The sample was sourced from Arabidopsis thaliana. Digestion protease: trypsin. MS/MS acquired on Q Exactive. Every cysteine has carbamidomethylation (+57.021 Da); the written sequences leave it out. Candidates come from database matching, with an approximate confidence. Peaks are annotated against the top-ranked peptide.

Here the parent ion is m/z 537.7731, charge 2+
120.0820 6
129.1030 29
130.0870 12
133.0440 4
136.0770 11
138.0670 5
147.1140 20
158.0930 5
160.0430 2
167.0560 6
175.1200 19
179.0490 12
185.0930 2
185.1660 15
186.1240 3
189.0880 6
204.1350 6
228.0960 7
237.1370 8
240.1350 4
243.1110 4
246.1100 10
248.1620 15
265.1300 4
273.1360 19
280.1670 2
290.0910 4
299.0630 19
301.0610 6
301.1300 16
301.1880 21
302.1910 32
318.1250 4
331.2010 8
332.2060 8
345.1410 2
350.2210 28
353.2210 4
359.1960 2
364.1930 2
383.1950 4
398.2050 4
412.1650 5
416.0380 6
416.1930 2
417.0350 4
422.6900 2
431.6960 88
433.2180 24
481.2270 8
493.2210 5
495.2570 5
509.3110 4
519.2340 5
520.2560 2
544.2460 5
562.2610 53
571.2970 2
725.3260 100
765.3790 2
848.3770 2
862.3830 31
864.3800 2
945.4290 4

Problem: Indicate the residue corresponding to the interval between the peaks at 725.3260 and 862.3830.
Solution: That is a gap of 137.0570, so it matches histidine (H) (residue mass 137.0589).

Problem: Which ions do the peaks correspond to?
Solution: 175.1200 y1 | 433.2180 y5 | 562.2610 y6 | 725.3260 y7 | 862.3830 y8 | 431.6960 y8^2 | 481.2270 y9^2 | 350.2210 b3 | 158.0930 y1-NH3 | 416.1930 y5-NH3 | 544.2460 y6-H2O | 422.6900 y8-H2O^2 | 332.2060 b3-H2O | 185.1660 a2 | 237.1370 int. VH | 273.1360 int. HY-CO | 301.1300 int. HY | 136.0770 immonium Y

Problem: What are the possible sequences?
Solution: LVHYEGGGSR
Probability: 0.99

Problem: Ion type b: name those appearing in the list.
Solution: b3.

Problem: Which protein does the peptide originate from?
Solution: beta-galactosidase (AT9943_LOCUS13609, A0A7G2EWN3), residues 579 to 588 (not unique: other genes encoding it, 3).

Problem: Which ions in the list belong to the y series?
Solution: y1, y5, y6, y7, y8 and y9.